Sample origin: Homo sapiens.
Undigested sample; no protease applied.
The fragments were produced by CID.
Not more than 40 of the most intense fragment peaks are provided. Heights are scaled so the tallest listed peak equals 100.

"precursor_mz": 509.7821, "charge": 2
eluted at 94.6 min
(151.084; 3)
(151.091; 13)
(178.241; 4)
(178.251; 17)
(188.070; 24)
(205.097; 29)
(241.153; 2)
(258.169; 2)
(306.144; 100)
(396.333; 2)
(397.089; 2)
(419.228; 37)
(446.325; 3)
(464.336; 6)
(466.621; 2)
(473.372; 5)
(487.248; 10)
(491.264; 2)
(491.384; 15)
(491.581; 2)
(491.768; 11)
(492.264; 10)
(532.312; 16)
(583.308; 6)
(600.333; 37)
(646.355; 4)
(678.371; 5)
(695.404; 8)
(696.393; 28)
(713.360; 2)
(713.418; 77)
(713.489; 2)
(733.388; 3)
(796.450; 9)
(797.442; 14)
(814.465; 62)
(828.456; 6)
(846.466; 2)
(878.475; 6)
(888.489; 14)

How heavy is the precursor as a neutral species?
1017.550 Da, i.e. (m/z − 1.00728) × 2.

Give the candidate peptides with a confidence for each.
TALSNLITW [high, 99%]

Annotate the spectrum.
* 306.144 = y2
* 713.418 = b7
* 814.465 = b8
* 419.228 = y3
* 600.333 = b6
* 205.097 = y1
* 696.393 = b7-NH3
* 532.312 = y4
* 797.442 = b8-NH3
* 487.248 = b5
* 796.450 = b8-H2O
* 695.404 = b7-H2O
* 583.308 = b6-NH3
* 828.456 = y7-H2O
* 646.355 = y5
* 733.388 = y6
* 846.466 = y7

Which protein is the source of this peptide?
Mini-chromosome maintenance complex-binding protein (MCMBP, Q9BTE3), residues 477 to 485.

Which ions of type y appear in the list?
y1, y2, y3, y4, y5, y6 and y7.

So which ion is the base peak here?
The peak at m/z 306.144 belongs to y2, i.e. the last 2 residues (TW), charge 1+.

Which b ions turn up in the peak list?
b5, b6, b7 and b8.